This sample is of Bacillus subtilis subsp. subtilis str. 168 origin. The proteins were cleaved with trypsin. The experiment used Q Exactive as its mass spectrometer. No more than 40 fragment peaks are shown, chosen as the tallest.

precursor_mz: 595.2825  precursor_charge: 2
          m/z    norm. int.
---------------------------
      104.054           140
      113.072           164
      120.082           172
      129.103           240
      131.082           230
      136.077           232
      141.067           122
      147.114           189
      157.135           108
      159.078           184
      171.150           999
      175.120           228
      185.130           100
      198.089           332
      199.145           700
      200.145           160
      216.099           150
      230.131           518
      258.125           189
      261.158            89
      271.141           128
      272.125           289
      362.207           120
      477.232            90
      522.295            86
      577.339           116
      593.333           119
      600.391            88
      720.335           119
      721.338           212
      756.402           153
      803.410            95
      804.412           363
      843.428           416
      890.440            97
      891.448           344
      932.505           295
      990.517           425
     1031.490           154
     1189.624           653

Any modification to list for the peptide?
No modification to report.

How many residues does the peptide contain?
Length: 11 residues.

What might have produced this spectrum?
ASGMSYADFIK (prob. 0.99)

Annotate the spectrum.
y7+ at 843.428, b3-H2O+ at 198.089, y1-H2O+ at 129.103, Imm-Y at 136.077, a2+ at 131.082, y1+ at 147.114, b2+ at 159.078, Imm-F at 120.082, y9+ at 1031.490, y6+ at 756.402, b3+ at 216.099, Imm-M at 104.054, b2-H2O+ at 141.067, y5+ at 593.333, y4+ at 522.295

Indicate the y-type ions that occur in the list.
y1, y4, y5, y6, y7 and y9.

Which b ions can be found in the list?
b2 and b3.

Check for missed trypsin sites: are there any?
No, none.